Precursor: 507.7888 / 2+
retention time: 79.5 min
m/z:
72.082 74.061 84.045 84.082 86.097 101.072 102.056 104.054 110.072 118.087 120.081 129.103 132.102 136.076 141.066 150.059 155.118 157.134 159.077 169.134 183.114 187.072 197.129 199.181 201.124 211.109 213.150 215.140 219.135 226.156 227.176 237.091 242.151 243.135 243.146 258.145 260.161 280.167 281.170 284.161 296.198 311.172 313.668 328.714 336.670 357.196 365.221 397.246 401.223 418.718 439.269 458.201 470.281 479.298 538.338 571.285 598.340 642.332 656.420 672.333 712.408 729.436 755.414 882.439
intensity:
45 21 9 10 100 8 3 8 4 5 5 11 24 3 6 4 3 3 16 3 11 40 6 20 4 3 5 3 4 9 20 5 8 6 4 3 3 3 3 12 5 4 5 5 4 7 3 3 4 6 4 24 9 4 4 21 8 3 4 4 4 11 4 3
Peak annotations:
* 132.102 = y1 +L
* 260.161 = y2 +Q
* 729.436 = y6
* 365.221 = y6^2
* 187.072 = b2 +GE
* 642.332 = b6
* 755.414 = b7 +I
* 242.151 = y2-18
* 243.135 = y2-17
* 712.408 = y6-17
* 159.077 = a2
* 258.145 = a3
* 169.134 = int. VP-28
* 197.129 = int. VP
* 226.156 = int. PK
* 357.196 = int. PKM
* 470.281 = int. PKMI
* 598.340 = int. PKMIQ
* 72.082 = imm V
* 84.045 = imm E-18
* 84.082 = imm K-17
* 86.097 = imm L/I
* 101.072 = imm Q
* 102.056 = imm E
* 104.054 = imm M
Best match: GEVPKMIQL
Certainty: high
Formula: C45H79N11O13S | Calculated monoisotopic mass: 1013.5580 Da | Mass error: +5.0 ppm | Matched intensity: 57% | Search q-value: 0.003 | Protein match: Cilium assembly protein DZIP1 (DZIP1, Q86YF9) | Protein positions: 628-636 | Species: Homo sapiens | Stretches of unproven order: G1-E2, P4-M6

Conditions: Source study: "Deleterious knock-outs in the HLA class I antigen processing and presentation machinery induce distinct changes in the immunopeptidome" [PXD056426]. Organism: Homo sapiens. Recorded for this sample: strain: HAP1; material: cultured cells; extract: HLA class I immunopeptides (W6/32 immunoprecipitation). A protease was not used on the sample before the peptides were measured. The spectra come from Q Exactive HF, and fragmentation was by HCD.